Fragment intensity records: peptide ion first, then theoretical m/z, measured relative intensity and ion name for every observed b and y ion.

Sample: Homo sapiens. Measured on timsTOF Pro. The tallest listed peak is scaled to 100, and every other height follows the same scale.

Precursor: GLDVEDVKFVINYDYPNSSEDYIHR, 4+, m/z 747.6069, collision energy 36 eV
919.427 [100] y(7)
609.281 [93] y(10)++
1003.509 [91] b(9)
804.401 [91] b(14)++
286.140 [74] b(3)
588.325 [61] y(4)
629.278 [60] b(6)
829.858 [59] y(13)++
1120.502 [59] y(9)
832.395 [55] y(6)
690.813 [54] y(11)++
425.262 [51] y(3)
1200.547 [46] b(21)++
1102.578 [38] b(10)
703.352 [32] y(5)
1006.459 [31] y(8)
1217.555 [30] y(10)
748.326 [20] y(12)++

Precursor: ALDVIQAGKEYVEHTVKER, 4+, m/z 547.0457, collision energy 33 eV
893.976 [100] y(15)++
580.807 [92] y(9)++
432.257 [67] y(3)
737.886 [63] y(12)++
645.328 [59] y(10)++
1160.606 [49] y(9)
300.155 [48] b(3)
773.405 [48] y(13)++
898.474 [48] y(7)
769.432 [43] y(6)
632.373 [27] y(5)
531.325 [10] y(4)
777.402 [7] b(14)++

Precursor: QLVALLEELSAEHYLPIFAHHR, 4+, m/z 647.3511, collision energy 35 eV
974.987 [100] y(16)++
520.274 [50] y(4)
525.340 [46] b(5)
312.178 [44] y(2)
667.342 [44] y(5)
910.466 [44] y(15)++
745.886 [37] y(12)++
960.527 [29] b(17)++
990.563 [23] y(8)
877.479 [22] y(7)
896.509 [18] b(8)
1153.626 [17] y(9)
1031.529 [9] y(17)++

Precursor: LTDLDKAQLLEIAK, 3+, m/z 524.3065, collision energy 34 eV
757.409 [100] b(7)
1013.635 [99] y(9)
331.234 [96] y(3)
621.377 [61] y(11)++
885.540 [61] y(8)
573.361 [60] y(5)
885.468 [55] b(8)
507.321 [52] y(9)++
814.503 [47] y(7)
1128.662 [47] y(10)
460.277 [45] y(4)
686.445 [36] y(6)
998.552 [32] b(9)

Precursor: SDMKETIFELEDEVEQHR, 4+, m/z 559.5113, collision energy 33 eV
642.297 [100] y(10)++
668.347 [89] y(5)
521.233 [86] y(8)++
440.236 [82] y(3)
577.775 [82] y(9)++
569.279 [72] y(4)
805.376 [67] b(7)
591.244 [65] b(5)
1041.460 [54] y(8)
797.390 [51] y(6)
1154.544 [41] y(9)
692.292 [34] b(6)
1283.586 [33] y(10)
399.199 [27] y(6)++
912.417 [19] y(7)
220.622 [8] y(3)++
1074.499 [8] y(17)++
1438.641 [8] b(12)

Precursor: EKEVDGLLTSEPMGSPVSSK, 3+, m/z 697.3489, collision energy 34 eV
889.445 [100] y(9)
493.264 [79] b(9)++
601.301 [67] b(11)++
771.388 [63] b(7)
442.740 [61] b(8)++
509.747 [57] y(10)++
1105.519 [56] y(11)
792.392 [53] y(8)
884.472 [51] b(8)
234.145 [50] y(2)
387.187 [43] b(3)
517.298 [43] y(5)
985.520 [42] b(9)
604.330 [35] y(6)
661.352 [30] y(7)
1072.552 [28] b(10)
1201.595 [26] b(11)
445.226 [21] y(9)++
486.256 [6] b(4)

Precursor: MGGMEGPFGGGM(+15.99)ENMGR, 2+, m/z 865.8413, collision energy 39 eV
924.366 [100] y(9)
563.195 [87] b(6)
606.266 [82] y(5)
506.174 [77] b(5)
864.338 [74] b(9)
867.345 [67] y(8)
1354.551 [60] y(13)
810.323 [59] y(7)
1168.487 [58] y(11)
477.224 [52] y(4)
807.316 [48] b(8)
1225.509 [23] y(12)
1071.435 [10] y(10)

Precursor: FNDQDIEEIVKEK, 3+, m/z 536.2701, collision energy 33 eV
404.250 [100] y(3)
991.400 [40] b(8)
620.231 [34] b(5)
745.445 [33] y(6)
616.403 [27] y(5)
673.346 [26] y(11)++
1102.599 [23] y(9)
987.572 [22] y(8)
874.488 [20] y(7)
503.319 [16] y(4)